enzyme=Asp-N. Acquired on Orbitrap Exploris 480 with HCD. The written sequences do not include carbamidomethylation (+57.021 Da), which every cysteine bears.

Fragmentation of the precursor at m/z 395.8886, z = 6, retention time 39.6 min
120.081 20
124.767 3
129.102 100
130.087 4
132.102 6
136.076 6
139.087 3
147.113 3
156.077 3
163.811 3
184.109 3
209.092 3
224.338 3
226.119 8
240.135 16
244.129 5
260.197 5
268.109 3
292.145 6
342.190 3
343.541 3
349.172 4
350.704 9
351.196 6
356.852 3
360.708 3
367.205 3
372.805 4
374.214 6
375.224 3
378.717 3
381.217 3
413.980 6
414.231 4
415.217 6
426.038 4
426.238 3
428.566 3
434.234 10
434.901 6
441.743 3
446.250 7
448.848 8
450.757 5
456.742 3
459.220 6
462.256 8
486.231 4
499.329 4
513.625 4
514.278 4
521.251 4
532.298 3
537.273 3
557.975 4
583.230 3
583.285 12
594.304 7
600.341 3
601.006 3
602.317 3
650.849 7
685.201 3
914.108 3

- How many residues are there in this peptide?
  It contains 20 residues.

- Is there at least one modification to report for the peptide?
  Nope.

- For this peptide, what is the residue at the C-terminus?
  The residue is leucine or isoleucine (L/I).

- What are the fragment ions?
  y1+ 132.102
y2+ 260.197
y3+ 375.224
y4+ 462.256
y10++ 602.317
y11++ 650.849
y11+++ 434.234
y15+++ 600.341
b2+ 244.129
b4+ 459.220
b6++ 350.704
y6-NH3++ 351.196
b2-H2O+ 226.119
b6-NH3++ 342.190
DRVD internal 486.231
KIEK internal 499.329
PDRVD internal 583.285

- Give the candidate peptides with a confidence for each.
  DKTNIKIEKPDRVDQKSDKL, almost certain

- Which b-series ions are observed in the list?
  b2, b4 and b6.

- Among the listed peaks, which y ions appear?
  y1, y2, y3, y4, y10, y11 and y15.

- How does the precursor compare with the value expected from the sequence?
  Expected m/z 395.8892; deviation -1.5 ppm.